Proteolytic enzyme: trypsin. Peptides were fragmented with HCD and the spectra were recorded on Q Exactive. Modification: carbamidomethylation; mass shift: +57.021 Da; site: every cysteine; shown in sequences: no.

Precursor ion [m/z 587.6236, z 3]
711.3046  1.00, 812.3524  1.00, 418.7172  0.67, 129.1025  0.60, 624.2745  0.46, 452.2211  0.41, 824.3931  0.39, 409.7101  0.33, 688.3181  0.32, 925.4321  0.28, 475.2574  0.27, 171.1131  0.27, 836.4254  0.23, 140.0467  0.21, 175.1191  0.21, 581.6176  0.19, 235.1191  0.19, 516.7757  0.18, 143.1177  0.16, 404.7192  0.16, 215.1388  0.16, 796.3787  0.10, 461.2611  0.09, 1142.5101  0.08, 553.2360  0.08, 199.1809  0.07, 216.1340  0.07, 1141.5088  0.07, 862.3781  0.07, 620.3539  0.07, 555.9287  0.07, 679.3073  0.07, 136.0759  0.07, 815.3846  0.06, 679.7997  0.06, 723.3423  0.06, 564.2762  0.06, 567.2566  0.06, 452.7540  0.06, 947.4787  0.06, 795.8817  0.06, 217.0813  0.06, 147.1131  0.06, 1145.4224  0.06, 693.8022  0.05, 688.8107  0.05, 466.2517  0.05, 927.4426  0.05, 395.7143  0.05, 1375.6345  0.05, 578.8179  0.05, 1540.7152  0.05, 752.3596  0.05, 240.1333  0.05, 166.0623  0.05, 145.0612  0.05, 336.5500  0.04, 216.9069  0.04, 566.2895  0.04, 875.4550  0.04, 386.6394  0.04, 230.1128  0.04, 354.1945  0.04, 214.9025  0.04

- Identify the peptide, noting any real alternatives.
  LGSKPHSELTSGDYNR
Certainty: 0.99

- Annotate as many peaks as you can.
  - 136.0759: Imm-Y
- 143.1177: a2
- 145.0612: int GS
- 171.1131: b2
- 175.1191: y1
- 215.1388: int LT
- 216.1340: int SK
- 217.0813: int SE
- 235.1191: int PH
- 240.1333: b3-H2O
- 354.1945: b7^2
- 409.7101: b8-H2O^2
- 418.7172: b8^2
- 452.2211: y3
- 466.2517: b9-H2O^2
- 475.2574: b9^2
- 516.7757: b10-H2O^2
- 564.2762: int PHSEL
- 567.2566: y4
- 581.6176: precursor-H2O^3
- 620.3539: b6
- 624.2745: y5
- 679.3073: y12-H2O^2
- 679.7997: y12-NH3^2
- 688.3181: y12^2
- 711.3046: y6
- 752.3596: y13^2
- 795.8817: y14^2
- 796.3787: y14^2 M+1
- 812.3524: y7
- 815.3846: y15-H2O^2
- 824.3931: y15^2
- 836.4254: b8
- 925.4321: y8
- 1141.5088: y10
- 1142.5101: y10 M+1
- 1375.6345: y12

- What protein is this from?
  ShKT domain-containing protein (NEMVEDRAFT_v1g214461, A7SMA6), residues 89 to 104.

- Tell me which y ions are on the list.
  y1, y3, y4, y5, y6, y7, y8, y10, y12, y13, y14 and y15.